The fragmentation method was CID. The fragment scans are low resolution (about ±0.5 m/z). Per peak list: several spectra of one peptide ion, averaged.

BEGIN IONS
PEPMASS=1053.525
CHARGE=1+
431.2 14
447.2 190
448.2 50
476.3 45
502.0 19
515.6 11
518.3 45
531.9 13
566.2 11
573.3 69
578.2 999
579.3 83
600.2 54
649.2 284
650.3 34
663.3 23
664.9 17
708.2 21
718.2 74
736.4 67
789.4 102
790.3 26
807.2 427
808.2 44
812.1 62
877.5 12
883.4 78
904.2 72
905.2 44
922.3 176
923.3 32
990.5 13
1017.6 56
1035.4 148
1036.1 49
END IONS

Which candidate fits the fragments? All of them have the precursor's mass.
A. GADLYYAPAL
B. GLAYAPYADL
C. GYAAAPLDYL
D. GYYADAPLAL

Best fit: B

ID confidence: 99%
Annotated peaks: y_5 at 578.2 | y_5+i at 579.3 | y_6 at 649.2 | y_6+i at 650.3 | b_8-H2O at 789.4 | b_8-H2O+i at 790.3 | b_8 at 807.2 | b_8+i at 808.2 | b_9 at 922.3 | b_9+i at 923.3 | p-H2O at 1035.4